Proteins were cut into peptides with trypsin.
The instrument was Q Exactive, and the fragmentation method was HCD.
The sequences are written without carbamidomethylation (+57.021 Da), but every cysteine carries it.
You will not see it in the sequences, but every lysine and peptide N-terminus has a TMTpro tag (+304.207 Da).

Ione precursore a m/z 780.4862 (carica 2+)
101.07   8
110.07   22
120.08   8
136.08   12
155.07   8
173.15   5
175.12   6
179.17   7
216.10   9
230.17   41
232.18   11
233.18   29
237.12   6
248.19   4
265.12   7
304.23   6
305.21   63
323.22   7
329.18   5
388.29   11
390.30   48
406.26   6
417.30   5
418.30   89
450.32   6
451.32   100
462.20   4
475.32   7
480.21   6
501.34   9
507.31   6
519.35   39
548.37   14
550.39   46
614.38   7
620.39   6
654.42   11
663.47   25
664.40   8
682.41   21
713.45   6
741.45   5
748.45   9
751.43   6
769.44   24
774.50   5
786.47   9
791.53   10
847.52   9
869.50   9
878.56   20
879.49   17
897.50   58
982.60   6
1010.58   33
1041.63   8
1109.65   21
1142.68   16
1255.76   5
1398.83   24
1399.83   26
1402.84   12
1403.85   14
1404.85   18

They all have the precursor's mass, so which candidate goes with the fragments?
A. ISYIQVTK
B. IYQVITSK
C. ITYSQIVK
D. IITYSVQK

The peptide is ITYSQIVK (C). Ion types: b and y; matched: 4 for A, 4 for B, 14 for C and 4 for D.

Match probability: 0.99
Annotation: imm. Q = 101.07; imm. Y = 136.08; internal-SQ = 216.10; internal-TY-CO = 237.12; internal-TY = 265.12; tag ion = 305.21; internal-SQI = 329.18; a(1) = 390.30; b(1) = 418.30; y(1) = 451.32; internal-TYSQ = 480.21; b(2)-H2O = 501.34; b(2) = 519.35; y(2) = 550.39; a(3) = 654.42; y(3) = 663.47; b(3)-H2O = 664.40; b(3) = 682.41; a(4) = 741.45; b(4)-H2O = 751.43; b(4) = 769.44; y(4)-NH3 = 774.50; y(4) = 791.53; a(5) = 869.50; y(5) = 878.56; b(5)-H2O = 879.49; b(5) = 897.50; b(6) = 1010.58; y(6) = 1041.63; b(7) = 1109.65; y(7) = 1142.68